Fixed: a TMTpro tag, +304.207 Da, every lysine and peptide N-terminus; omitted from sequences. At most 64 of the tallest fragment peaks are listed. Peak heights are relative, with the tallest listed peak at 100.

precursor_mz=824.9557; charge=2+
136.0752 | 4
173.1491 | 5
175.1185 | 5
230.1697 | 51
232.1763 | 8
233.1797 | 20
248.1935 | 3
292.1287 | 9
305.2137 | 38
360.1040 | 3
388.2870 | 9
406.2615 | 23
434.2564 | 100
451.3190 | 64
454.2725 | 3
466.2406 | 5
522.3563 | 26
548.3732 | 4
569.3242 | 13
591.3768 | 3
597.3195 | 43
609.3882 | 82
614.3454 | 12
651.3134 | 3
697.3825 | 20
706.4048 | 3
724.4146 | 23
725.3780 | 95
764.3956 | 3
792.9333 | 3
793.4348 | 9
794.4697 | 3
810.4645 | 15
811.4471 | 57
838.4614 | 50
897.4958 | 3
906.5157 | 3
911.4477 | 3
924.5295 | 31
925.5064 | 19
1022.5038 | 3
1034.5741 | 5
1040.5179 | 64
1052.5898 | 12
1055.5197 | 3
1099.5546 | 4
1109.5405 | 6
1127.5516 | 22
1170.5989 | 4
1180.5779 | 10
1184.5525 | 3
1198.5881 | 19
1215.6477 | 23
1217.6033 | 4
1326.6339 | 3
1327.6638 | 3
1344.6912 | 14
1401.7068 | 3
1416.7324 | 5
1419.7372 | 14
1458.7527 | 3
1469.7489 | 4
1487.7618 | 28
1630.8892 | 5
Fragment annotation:
434.2564,b1
725.3780,b3
609.3882,y3
451.3190,y1
1040.5179,b6
811.4471,y5
838.4614,b4
597.3195,b2
305.2137,whole tag
924.5295,y6
522.3563,y2
406.2615,a1
724.4146,y4
1215.6477,y8
1127.5516,b7
697.3825,a3
1198.5881,b8
810.4645,a4
569.3242,a2
1052.5898,y7
1180.5779,b8-H2O
793.4348,y5-H2O
292.1287,internal-YQ
1109.5405,b7-H2O
1034.5741,y7-H2O
1099.5546,a7
1170.5989,a8
136.0752,imm Y
1022.5038,b6-H2O
591.3768,y3-H2O
706.4048,y4-H2O
906.5157,y6-H2O
Match: EYQLSDSAK - very strong
PTMs: only the fixed ones | Monoisotopic mass: 1647.8965 Da | Precursor error: +0.2 ppm | Matched intensity: 77% | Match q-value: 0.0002 | Protein: Guanine nucleotide-binding protein subunit alpha-14 (Gna14, P30677) | Protein positions: 146-154 | Species: Mus musculus | Residues whose order the peaks leave open: none

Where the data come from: Source species: Mus musculus. Experimental condition: strain: C57BL/6J; genotype: wild type; mixed in run: ages 6, 15, 24 and 30 months. Proteolysis was carried out with trypsin. Instrument of acquisition: Orbitrap Fusion Lumos.